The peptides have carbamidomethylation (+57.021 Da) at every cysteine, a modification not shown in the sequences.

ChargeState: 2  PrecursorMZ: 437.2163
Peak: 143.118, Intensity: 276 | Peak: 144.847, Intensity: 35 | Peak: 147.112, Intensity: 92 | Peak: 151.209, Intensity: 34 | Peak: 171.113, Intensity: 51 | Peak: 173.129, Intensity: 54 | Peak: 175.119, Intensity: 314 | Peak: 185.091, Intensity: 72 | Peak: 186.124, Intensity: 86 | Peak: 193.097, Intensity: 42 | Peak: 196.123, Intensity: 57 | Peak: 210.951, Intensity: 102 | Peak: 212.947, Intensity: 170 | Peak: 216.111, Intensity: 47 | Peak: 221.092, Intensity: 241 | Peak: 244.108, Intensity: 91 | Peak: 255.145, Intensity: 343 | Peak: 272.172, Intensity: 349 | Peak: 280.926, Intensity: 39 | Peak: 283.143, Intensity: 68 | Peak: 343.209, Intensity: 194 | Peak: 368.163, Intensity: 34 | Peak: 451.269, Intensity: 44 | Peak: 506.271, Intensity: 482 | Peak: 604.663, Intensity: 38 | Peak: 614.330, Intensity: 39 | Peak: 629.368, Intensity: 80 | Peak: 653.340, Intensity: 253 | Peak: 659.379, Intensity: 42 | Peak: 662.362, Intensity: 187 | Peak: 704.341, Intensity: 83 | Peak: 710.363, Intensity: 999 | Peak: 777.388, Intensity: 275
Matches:
  YGFYAPR, almost certain
Mods: none | Elemental formula: C43H56N10O10 | Calculated mass: 872.4181 Da | Error: -0.0 ppm | Cleavages seen: 6 of 6 | Organism: Caenorhabditis elegans | Precursor neutral mass: 872.418 Da
Peak identities:
y1 175.119
y2 272.172
y3 343.209
y4 506.271
y5 653.340
y6 710.363
b2 221.092
b3 368.163
y2-17 255.145
a2 193.097

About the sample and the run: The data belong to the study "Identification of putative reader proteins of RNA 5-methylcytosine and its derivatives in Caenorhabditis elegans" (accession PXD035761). Taxon: Caenorhabditis elegans. The sample: material: whole worm lysate, RNA bait pulldown; time: gravid adult; medium: NGM plates with E. coli HB101. Enzyme used for proteolysis: trypsin. Run on Q Exactive. These are deconvoluted peaks, so an ion of higher charge, the precursor included, can appear at its 1+ m/z.